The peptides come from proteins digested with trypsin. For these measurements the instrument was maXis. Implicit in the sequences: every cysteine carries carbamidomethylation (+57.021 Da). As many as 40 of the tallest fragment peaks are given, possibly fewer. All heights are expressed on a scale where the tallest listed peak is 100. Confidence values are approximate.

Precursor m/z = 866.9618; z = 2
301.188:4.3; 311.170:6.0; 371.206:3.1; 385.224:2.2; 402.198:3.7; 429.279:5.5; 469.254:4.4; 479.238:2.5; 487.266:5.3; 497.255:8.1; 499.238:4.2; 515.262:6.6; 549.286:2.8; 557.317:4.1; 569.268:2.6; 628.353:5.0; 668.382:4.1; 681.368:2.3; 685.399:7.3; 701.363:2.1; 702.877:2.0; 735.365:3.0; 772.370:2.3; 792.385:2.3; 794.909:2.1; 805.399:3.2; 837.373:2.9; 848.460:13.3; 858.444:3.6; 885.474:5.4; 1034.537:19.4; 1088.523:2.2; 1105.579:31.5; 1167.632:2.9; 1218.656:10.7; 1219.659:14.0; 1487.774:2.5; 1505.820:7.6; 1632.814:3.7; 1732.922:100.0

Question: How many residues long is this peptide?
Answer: The peptide is 14 residues long.

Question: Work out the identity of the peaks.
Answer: 1732.92 precursor, 1105.58 y9, 1034.54 y8, 1219.66 y10 isotope, 848.46 y7, 1218.66 y10, 497.26 b4-H2O, 1505.82 y12, 685.40 y6, 515.26 b4, 311.17 b3-H2O, 429.28 y4, 885.47 b7, 487.27 a4, 628.35 b5, 301.19 y3, 668.38 y6-NH3, 858.44 precursor-NH3^2+, 371.21 internal WLA, 1487.77 y12-H2O, 681.37 b6-H2O, 702.88 y11^2+

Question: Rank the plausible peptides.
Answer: INTWLAWYQQKPGK
Probability: 99%

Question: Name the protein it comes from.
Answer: Immunoglobulin kappa light chain (P0DOX7), residues 29 to 42.

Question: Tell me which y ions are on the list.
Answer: y3, y4, y6, y7, y8, y9, y10, y11 and y12.

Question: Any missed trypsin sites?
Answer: There are none.